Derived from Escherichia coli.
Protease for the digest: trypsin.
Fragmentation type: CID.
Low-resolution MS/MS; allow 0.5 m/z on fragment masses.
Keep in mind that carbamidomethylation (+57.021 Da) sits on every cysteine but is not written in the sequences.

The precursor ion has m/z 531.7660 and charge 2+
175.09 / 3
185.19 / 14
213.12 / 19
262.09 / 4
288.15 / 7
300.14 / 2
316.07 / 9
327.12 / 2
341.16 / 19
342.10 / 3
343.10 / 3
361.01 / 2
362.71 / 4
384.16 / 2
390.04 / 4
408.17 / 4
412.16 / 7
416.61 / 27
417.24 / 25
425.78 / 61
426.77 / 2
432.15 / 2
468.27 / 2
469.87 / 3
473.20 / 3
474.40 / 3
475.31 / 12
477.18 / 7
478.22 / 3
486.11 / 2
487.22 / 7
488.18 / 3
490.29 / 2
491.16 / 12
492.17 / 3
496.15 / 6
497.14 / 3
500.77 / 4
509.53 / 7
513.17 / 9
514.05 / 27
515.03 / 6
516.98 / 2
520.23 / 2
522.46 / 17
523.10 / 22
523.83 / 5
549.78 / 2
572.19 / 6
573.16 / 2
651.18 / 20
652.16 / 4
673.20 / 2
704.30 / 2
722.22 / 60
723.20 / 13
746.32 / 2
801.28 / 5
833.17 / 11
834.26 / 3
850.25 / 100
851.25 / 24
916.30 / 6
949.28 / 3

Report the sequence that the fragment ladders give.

Precursor (2+) at m/z 531.7660: neutral mass 1061.517 Da.

y series from the C-terminal end, starting value H2O + H+ (19.018):
y2 262.09: +243.07 = a gap consistent with D + K/Q, or E + N, or G + W, or R + S
y3 390.04: +127.95 = K/Q
y4 491.16: +101.12 = T
y5 651.18: +160.02 = C(+57.02)
y6 722.22: +71.04 = A
y7 850.25: +128.03 = K/Q
y8 949.28: +99.03 = V
From: last y ion; to: whole peptide (MH+); difference: 113.24 = L/I

From the N-terminus, the b series, with one proton (1.007) as its origin:
b2 213.12: +212.11 = a gap consistent with D + P, or L/I + V
b3 341.16: +128.04 = K/Q
b4 412.16: +71.00 = A
b5 572.19: +160.03 = C(+57.02)
b6 673.20: +101.01 = T
b7 801.28: +128.08 = K/Q
b8 916.30: +115.02 = D
Subtract the last b ion from the whole peptide (MH+, less water): 128.21 = K/Q

The matched peptide reads IVQACTQDK and has a calculated mass of 1061.518 Da. The ladders do not distinguish L from I or K from Q.

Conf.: very high
Annotation:
- 262.09: y2 +DK
- 390.04: y3 +Q
- 491.16: y4 +T
- 651.18: y5 +C
- 722.22: y6 +A
- 850.25: y7 +Q
- 425.78: y7^2
- 949.28: y8 +V
- 475.31: y8^2
- 213.12: b2 +IV
- 341.16: b3 +Q
- 412.16: b4 +A
- 572.19: b5 +C
- 673.20: b6 +T
- 801.28: b7 +Q
- 916.30: b8 +D
- 473.20: y4-H2O
- 704.30: y6-H2O
- 833.17: y7-NH3
- 416.61: y7-H2O^2
- 185.19: a2
- 384.16: a4
- 522.46: precursor-H2O^2
- 492.17: y4 M+1
- 573.16: b5 M+1
- 652.16: y5 M+1
- 723.20: y6 M+1
- 834.26: y7-NH3 M+1
- 851.25: y7 M+1